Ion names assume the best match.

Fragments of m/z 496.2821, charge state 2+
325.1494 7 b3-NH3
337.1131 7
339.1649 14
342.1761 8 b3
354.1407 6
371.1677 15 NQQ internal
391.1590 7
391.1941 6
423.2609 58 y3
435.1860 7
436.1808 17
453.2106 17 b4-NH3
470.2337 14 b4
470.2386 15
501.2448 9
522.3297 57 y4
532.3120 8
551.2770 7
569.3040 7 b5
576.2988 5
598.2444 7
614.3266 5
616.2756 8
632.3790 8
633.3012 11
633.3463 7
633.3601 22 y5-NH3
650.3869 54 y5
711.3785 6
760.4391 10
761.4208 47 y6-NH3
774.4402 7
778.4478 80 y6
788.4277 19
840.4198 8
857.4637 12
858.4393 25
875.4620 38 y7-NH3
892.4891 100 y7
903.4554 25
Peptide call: VNQQVYLK
Confidence in the match: firm, 99%
Mods: none
Chemical formula: C45H74N12O13
Theoretical neutral mass: 990.5498 Da
Precursor error: -0.2 ppm
Intensity explained: 66%
Backbone bonds with an ion: 5 of 7
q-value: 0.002
Specificity: one end was not made by the enzyme
Residues the ladder does not order: Y6-K8

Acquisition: Sample: Chryseobacterium nematophagum. The sample: material: culture supernatant (secreted proteins); genotype: wild type; time: overnight culture; extract: TCA precipitation. The proteins underwent trypsin digestion. MS used: timsTOF HT.